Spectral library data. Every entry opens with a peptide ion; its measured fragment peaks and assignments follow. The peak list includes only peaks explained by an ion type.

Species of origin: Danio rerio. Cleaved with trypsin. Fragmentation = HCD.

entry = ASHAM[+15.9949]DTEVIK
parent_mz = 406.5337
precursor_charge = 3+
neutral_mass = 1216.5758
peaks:
129.103  65.2% "y_1-H2O"
130.087  58.6% "y_1-NH3"
131.082  7.8% "a_2"
147.113  100.0% "y_1"
159.077  5.6% "b_2"
185.165  13.1% "internal-VI-CO"
197.104  6.4% "internal-SH-CO"
201.124  14.8% "internal-EV-CO"
203.104  4.9% "internal-TE-CO"
209.104  7.1% "internal-HA"
213.087  4.3% "internal-TE-H2O"
213.160  4.1% "internal-VI"
225.099  38.9% "internal-SH"
229.119  14.1% "internal-EV"
231.098  6.8% "internal-TE"
242.186  5.1% "y_2-H2O"
257.608  4.1% "b_5++"
260.198  53.4% "y_2"
278.126  10.4% "b_3-H2O"
296.136  25.8% "b_3"
330.168  6.0% "internal-TEV"
339.179  3.6% "a_4"
356.641  8.0% "b_7-H2O++"
359.266  27.4% "y_3"
365.645  5.0% "b_7++"
367.173  20.9% "b_4"
443.174  4.8% "internal-SHAM[+15.9949]"
450.211  5.4% "b_5-CH4SO"
470.298  21.2% "y_4-H2O"
471.166  4.8% "internal-HAM[+15.9949]D"
488.308  31.9% "y_4"
514.210  9.1% "b_5"
541.779  6.8% "y_10-CH4SO++"
565.237  7.1% "b_6-CH4SO"
573.779  4.5% "y_10++"
589.359  11.0% "y_5"
629.238  12.2% "b_6"
686.374  4.3% "y_6-H2O"
704.386  6.0% "y_6"
712.275  6.7% "b_7-H2O"
841.317  4.1% "b_8-H2O"
842.321  4.3% "b_8-H2O M+1"
858.461  11.1% "y_8-CH4SO"
859.328  7.8% "b_8"
922.458  8.9% "y_8"
Reliability: very strong, 99%

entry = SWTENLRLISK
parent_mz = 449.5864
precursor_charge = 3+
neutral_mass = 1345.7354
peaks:
147.113  32.8% "y_1"
159.092  26.6% "imm(W)"
203.103  31.5% "internal-TE-CO"
213.088  2.6% "internal-TE-H2O"
216.135  13.8% "y_2-H2O"
217.119  2.0% "y_2-NH3"
226.083  1.8% "internal-EN-H2O"
231.098  18.7% "internal-TE"
234.145  43.5% "y_2"
244.094  2.3% "internal-EN"
246.124  100.0% "a_2"
274.119  27.1% "b_2"
345.141  4.7% "internal-TEN"
347.229  4.1% "y_3"
365.254  1.9% "y_6++"
422.275  9.8% "y_7++"
460.313  2.9% "y_4"
477.792  4.6% "y_8-H2O++"
486.797  19.3% "y_8++"
497.323  1.6% "internal-NLRL"
528.315  8.1% "y_9-H2O++"
537.320  83.8% "y_9++"
599.389  1.8% "y_5-NH3"
616.416  7.5% "y_5"
621.849  1.8% "y_10-NH3++"
630.360  3.1% "y_10++"
712.473  2.2% "y_6-NH3"
729.499  9.4% "y_6"
825.535  4.6% "y_7-H2O"
826.521  6.1% "y_7-NH3"
843.543  40.3% "y_7"
954.573  2.4% "y_8-H2O"
955.562  2.6% "y_8-NH3"
972.586  13.1% "y_8"
1073.636  5.6% "y_9"
Reliability: very strong, 99%

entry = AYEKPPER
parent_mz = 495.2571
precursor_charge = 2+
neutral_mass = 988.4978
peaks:
112.087  1.0% "imm(R-NH3)"
136.076  30.5% "imm(Y)"
175.120  13.4% "y_1"
207.113  49.4% "a_2"
235.108  21.0% "b_2"
240.135  29.8% "internal-EK-H2O"
249.638  7.3% "y_4++"
258.146  6.1% "internal-EK"
265.120  3.1% "internal-YE-CO"
293.114  3.0% "internal-YE"
304.162  1.0% "y_2"
305.172  1.5% "y_5-NH3++"
313.685  5.3% "y_5++"
324.156  1.1% "internal-PPE"
364.152  2.3% "b_3"
369.202  2.2% "y_6-H2O++"
378.207  2.3% "y_6++"
384.188  2.0% "y_3-NH3"
401.216  6.6% "y_3"
459.738  6.9% "y_7++"
480.259  3.0% "y_4-H2O"
481.242  6.5% "y_4-NH3"
498.268  100.0% "y_4"
609.340  1.5% "y_5-NH3"
626.364  27.1% "y_5"
737.397  5.2% "y_6-H2O"
755.407  32.8% "y_6"
918.471  1.7% "y_7"
Reliability: very strong, 99%

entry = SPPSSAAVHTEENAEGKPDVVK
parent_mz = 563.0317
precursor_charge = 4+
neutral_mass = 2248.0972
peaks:
157.098  100.0% "a_2"
167.082  5.7% "b_2-H2O"
185.093  41.0% "b_2"
230.115  2.9% "internal-SAA"
246.182  5.7% "y_2"
254.113  4.7% "internal-PSS-H2O"
272.124  2.8% "internal-PSS"
312.156  10.3% "internal-PDV"
317.147  3.0% "internal-SSAA"
343.162  2.6% "internal-PSSA"
345.251  5.5% "y_3"
371.726  2.7% "y_7++"
411.225  6.5% "internal-PDVV"
414.199  6.9% "internal-PSSAA"
513.267  5.2% "internal-PSSAAV"
541.274  6.1% "y_21++++"
541.526  4.2% "y_21++++ M+1"
557.330  28.4% "y_5"
656.661  3.3% "y_19+++"
689.013  17.2% "y_20+++"
708.356  5.6% "y_13++"
742.447  15.9% "y_7"
767.880  4.2% "y_14-H2O++"
768.381  5.0% "y_14-H2O++ M+1"
776.886  13.6% "y_14++"
826.420  6.4% "y_15++"
871.491  8.7% "y_8"
897.452  3.6% "y_17++"
932.458  3.4% "y_18-NH3++"
940.971  9.6% "y_18++"
942.530  5.0% "y_9"
975.484  4.5% "y_19-H2O++"
984.489  13.7% "y_19++"
1056.571  3.7% "y_10"
1185.613  3.6% "y_11"
1314.655  3.6% "y_12"
1415.703  7.1% "y_13"
1552.771  2.8% "y_14"
Reliability: very strong, 99%

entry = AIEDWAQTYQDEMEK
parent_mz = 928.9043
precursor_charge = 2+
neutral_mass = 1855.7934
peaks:
157.134  100.0% "a_2"
159.092  38.6% "imm(W)"
185.129  53.5% "b_2"
200.104  3.4% "internal-AQ"
215.140  2.7% "internal-IE-CO"
217.083  2.5% "internal-ED-CO"
227.067  5.8% "internal-ED-H2O"
230.129  2.4% "internal-WA-CO"
243.135  3.5% "internal-IE"
244.094  6.1% "internal-QD"
245.078  12.8% "internal-ED"
258.125  5.1% "internal-WA"
258.146  8.8% "y_2-H2O"
261.091  3.9% "internal-EM"
274.119  6.5% "internal-DW-CO"
276.156  7.4% "y_2"
292.130  4.4% "internal-YQ"
302.115  10.1% "internal-DW"
314.172  8.8% "b_3"
358.162  6.7% "internal-IED"
376.119  2.9% "internal-DEM"
386.184  2.9% "internal-WAQ"
393.178  3.4% "internal-QTY"
407.159  3.3% "internal-YQD"
407.197  15.3% "y_3"
413.147  11.4% "internal-EDW-H2O"
429.199  22.7% "b_4"
431.157  12.4% "internal-EDW"
502.194  13.0% "internal-EDWA"
508.206  2.5% "internal-TYQD"
518.232  5.3% "y_4-H2O"
536.241  15.4% "y_4"
587.283  12.4% "a_5"
615.280  9.2% "b_5"
651.268  22.5% "y_5"
686.319  7.2% "b_6"
761.318  5.1% "y_6-H2O"
762.301  7.8% "y_6-NH3"
779.327  17.8% "y_6"
942.390  27.6% "y_7"
1025.423  3.3% "y_8-H2O"
1026.413  4.2% "y_8-NH3"
1043.438  41.0% "y_8"
1153.486  8.8% "y_9-H2O"
1154.473  26.3% "y_9-NH3"
1171.495  30.2% "y_9"
1224.519  3.5% "y_10-H2O"
1225.519  6.7% "y_10-NH3"
1242.533  43.9% "y_10"
1428.613  14.3% "y_11"
1543.638  9.5% "y_12"
1544.646  14.5% "y_12 M+1"
1654.684  2.6% "y_13-H2O"
1655.676  4.6% "y_13-H2O M+1"
1672.676  5.1% "y_13"
Reliability: very strong, 99%